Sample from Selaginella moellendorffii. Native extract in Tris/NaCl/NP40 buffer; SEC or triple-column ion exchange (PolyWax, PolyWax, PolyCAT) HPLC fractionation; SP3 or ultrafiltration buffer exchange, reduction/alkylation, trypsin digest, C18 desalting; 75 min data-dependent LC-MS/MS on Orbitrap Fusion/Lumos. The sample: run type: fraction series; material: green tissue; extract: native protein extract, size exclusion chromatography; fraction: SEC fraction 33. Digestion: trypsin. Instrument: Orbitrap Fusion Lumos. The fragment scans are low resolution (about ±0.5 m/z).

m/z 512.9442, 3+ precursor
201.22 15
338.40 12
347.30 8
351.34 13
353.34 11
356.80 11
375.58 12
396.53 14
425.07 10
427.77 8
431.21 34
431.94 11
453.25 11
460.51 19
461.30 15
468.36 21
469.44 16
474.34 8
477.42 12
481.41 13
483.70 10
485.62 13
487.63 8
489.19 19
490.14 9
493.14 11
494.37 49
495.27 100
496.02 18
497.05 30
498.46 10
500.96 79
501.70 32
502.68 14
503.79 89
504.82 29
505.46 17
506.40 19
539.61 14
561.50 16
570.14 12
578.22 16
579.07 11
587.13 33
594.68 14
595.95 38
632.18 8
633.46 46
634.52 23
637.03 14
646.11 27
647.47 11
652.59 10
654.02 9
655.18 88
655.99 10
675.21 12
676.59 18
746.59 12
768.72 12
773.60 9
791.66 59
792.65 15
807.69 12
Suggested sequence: DIKFEIDDTILSK 99%
Cleavages seen: 8 of 12 | Observed mass: 1535.811 Da | Residues the ladder does not order: D1-I2, K3-E5, S12-K13
Annotation: 655.18 -> y11(2+) | 791.66 -> y7 | 633.46 -> b5 | 595.95 -> b10(2+) | 587.13 -> b10-18(2+) | 634.52 -> b5 iso1 | 460.51 -> y4 | 489.19 -> b8(2+) | 676.59 -> y6 | 561.50 -> y5 | 792.65 -> y7 iso1 | 201.22 -> a2 | 396.53 -> y7(2+) | 539.61 -> b9(2+) | 746.59 -> b6 | 652.59 -> b11(2+) | 347.30 -> y3